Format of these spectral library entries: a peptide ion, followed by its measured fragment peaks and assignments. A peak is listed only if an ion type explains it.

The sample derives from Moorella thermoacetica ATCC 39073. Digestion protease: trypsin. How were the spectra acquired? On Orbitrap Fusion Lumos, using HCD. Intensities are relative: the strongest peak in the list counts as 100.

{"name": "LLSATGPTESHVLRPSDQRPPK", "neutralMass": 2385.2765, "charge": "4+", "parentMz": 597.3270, "data": [[110.072,10,"imm H"],[129.102,7,"y1-H2O+"],[131.082,24,"int. SA-CO"],[147.112,7,"y1+"],[159.077,19,"int. SA"],[171.113,6,"y3++"],[173.128,10,"int. LS-CO"],[199.181,100,"a2+"],[201.124,10,"int. LS"],[225.098,24,"int. SH"],[227.176,31,"b2+"],[242.113,7,"int. SAT-H2O"],[260.123,7,"int. SAT"],[314.207,5,"b3+"],[341.218,7,"y3+"],[582.983,5,"y15+++"],[615.331,68,"y16+++"],[625.380,41,"y5+"],[634.339,63,"y17+++"],[646.876,17,"y11++"],[668.021,62,"y18+++"],[691.699,14,"y19+++"],[715.403,23,"y12++"],[720.710,17,"y20+++"],[758.922,42,"y13++"],[823.444,33,"y14++"],[873.968,32,"y15++"],[913.482,7,"y16-H2O++"],[913.975,10,"y16-NH3++"],[922.495,70,"y16++"],[924.489,12,"y8+"],[941.994,7,"y17-H2O++"],[951.005,68,"y17++"],[992.516,5,"y18-H2O++"],[1001.529,39,"y18++"]]}
Posterior probability: 99%

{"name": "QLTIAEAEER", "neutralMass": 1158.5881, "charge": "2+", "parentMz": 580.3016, "data": [[157.134,17,"int. IA-CO"],[175.119,16,"y1+"],[185.129,23,"int. IA"],[187.144,12,"int. LT-CO"],[197.129,23,"int. LT-H2O"],[214.155,30,"a2+"],[215.139,57,"int. LT"],[224.139,14,"b2-H2O+"],[225.123,6,"b2-NH3+"],[242.150,13,"b2+"],[304.162,17,"y2+"],[325.187,13,"b3-H2O+"],[326.170,13,"b3-NH3+"],[343.198,8,"b3+"],[504.241,22,"y4+"],[571.297,39,"p-H2O++"],[633.285,33,"y5+"],[704.322,97,"y6+"],[817.407,35,"y7+"],[918.455,100,"y8+"],[1031.543,8,"y9+"]]}
Posterior probability: 99%

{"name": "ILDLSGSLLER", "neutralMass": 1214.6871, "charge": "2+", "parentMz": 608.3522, "data": [[175.119,10,"y1+"],[199.181,44,"a2+"],[201.124,9,"int. LS"],[227.176,17,"b2+"],[229.119,5,"int. LD"],[342.203,30,"b3+"],[417.248,3,"y3+"],[530.331,3,"y4+"],[617.363,5,"y5+"],[674.385,29,"y6+"],[743.402,4,"y7-H2O+"],[761.416,62,"y7+"],[874.500,32,"y8+"],[971.515,5,"y9-H2O+"],[989.528,100,"y9+"],[1102.614,18,"y10+"]]}
Posterior probability: 99%

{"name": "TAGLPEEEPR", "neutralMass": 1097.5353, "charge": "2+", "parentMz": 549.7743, "data": [[145.097,14,"a2+"],[173.092,18,"b2+"],[175.119,10,"y1+"],[230.114,47,"b3+"],[255.143,3,"y2-NH3+"],[272.171,12,"y2+"],[315.203,13,"a4+"],[343.197,3,"b4+"],[378.680,17,"y6++"],[401.215,3,"y3+"],[485.188,4,"int. PEEE"],[530.257,8,"y4+"],[659.298,5,"y5+"],[756.352,100,"y6+"],[926.463,21,"y8+"]]}
Posterior probability: 99%